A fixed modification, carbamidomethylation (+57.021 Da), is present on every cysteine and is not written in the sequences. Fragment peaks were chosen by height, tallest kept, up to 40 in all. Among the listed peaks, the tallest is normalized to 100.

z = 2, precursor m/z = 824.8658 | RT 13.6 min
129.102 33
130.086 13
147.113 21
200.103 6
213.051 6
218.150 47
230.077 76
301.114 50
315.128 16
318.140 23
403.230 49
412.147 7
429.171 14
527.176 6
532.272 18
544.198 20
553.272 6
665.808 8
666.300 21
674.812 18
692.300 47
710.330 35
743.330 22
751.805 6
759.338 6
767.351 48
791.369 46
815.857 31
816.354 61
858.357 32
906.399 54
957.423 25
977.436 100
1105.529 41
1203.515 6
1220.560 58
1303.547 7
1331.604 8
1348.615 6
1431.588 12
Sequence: DNAQDKADVCEGQAK (confidence 99%)
Mods: only the fixed ones
Elemental formula: C64H105N21O28S
Calculated mass: 1647.7159 Da
Precursor error: +0.7 ppm
Intensity explained: 96%
Source protein: Tropomyosin-1 (100113505, A0A7M7TD49)
Neutral mass: 1647.717 Da
Matched peaks: 129.10 (y1-18), 130.09 (y1-17), 147.11 (y1), 200.10 (internal AQ), 213.05 (b2-17), 218.15 (y2), 230.08 (b2), 301.11 (b3), 315.13 (internal AQD), 403.23 (y4), 412.15 (b4-17), 429.17 (b4), 527.18 (b5-17), 532.27 (y5), 544.20 (b5), 553.27 (y10^2), 665.81 (y12-18^2), 666.30 (y12-17^2), 674.81 (y12^2), 692.30 (y6), 710.33 (y13^2), 743.33 (b7), 751.81 (b14^2), 767.35 (y14^2), 791.37 (y7), 815.86 (parent-18^2), 816.35 (parent-17^2), 858.36 (b8), 906.40 (y8), 957.42 (b9), 977.44 (y9), 1105.53 (y10), 1220.56 (y11), 1331.60 (y12-17), 1348.62 (y12), 1431.59 (b13)

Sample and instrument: Sample from Nasonia vitripennis. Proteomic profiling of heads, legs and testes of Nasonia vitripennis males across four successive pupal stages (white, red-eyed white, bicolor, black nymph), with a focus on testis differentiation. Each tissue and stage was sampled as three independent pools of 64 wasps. Digestion was done with trypsin. The experiment used Q Exactive HF as its mass spectrometer.